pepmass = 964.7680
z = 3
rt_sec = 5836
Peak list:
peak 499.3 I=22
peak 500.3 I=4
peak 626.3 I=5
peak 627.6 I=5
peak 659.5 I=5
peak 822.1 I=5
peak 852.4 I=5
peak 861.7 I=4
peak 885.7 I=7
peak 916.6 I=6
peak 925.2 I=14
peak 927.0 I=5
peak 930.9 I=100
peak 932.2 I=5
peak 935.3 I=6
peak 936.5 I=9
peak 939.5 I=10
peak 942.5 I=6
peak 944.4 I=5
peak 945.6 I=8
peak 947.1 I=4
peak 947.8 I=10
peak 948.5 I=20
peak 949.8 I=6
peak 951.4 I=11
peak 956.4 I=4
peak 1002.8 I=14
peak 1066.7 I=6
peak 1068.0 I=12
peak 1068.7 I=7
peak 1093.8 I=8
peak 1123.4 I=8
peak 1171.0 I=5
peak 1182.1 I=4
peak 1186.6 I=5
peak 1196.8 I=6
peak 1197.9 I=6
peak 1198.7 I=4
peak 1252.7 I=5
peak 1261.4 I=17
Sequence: AGGAESGPEEDALSLGAEAC(cam)N(deam)FMQPLGGR
Posterior probability: 0.60
Close rivals: another sequence or form (prob. 0.40)
Labelled peaks:
499.3  y5
500.3  y5 iso1
885.7  b10
1002.8  y9-H2O
1068.0  b22++
1197.9  b24++

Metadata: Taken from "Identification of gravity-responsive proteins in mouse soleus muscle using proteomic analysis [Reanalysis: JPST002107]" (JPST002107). Sample organism: Mus musculus. The protease here was trypsin. Instrument: LTQ Orbitrap Elite, CID. Fragment tolerance: 0.5 m/z.